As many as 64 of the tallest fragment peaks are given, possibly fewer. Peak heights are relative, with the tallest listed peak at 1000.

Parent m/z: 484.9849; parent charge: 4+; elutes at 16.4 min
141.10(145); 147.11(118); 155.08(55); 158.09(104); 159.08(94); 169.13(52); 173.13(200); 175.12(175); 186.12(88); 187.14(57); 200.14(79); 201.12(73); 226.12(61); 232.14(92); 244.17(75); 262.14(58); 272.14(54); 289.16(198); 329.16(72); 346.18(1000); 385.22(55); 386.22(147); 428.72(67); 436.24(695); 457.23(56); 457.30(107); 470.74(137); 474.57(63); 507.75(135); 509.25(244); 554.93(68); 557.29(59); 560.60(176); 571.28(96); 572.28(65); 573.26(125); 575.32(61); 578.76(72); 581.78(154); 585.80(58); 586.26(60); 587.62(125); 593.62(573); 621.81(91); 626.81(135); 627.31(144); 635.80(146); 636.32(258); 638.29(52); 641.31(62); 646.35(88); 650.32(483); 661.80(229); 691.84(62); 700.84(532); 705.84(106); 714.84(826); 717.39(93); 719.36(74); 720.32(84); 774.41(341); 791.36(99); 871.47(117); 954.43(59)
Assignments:
346.18,y4
714.84,b13++
593.62,y16+++
650.32,b12++
509.25,y5
173.13,internal TV-CO
289.16,y3
560.60,y15+++
175.12,y1
507.75,b9++
705.84,b13-H2O++
158.09,y1-NH3
159.08,b2
232.14,y2
201.12,internal TV
329.16,y4-NH3
474.57,y13+++
641.31,b12-H2O++
557.29,b10++
585.80,b11++
272.14,y3-NH3
638.29,y6
First choice: GTVEEARRDVGEEYGGGR, almost certain, 99%
Modifications: none
Molecular formula: C78H125N27O31
Monoisotopic mass: 1935.9035 Da
Intensity explained: 47%
Neutral mass: 1935.910 Da
Likely interfering peptide: VPGAAEASIR [z=2] - y5 575.32, y6 646.35, y7 717.39, y8 774.41, y9 871.47

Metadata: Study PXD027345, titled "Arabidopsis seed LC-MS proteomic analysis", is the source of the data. Taxonomy: Arabidopsis thaliana. The study follows total protein levels in Arabidopsis seeds at five physiological stages of germination: dry seed and 6, 26, 48 and 72 hours after imbibition, each in three biological replicates. The proteome was compared with total and polysome-associated mRNA from the same extracts to test whether changes in polysome association precede changes in protein abundance. The enzyme used for digestion was trypsin. How were the spectra acquired? On Q Exactive HF, using HCD.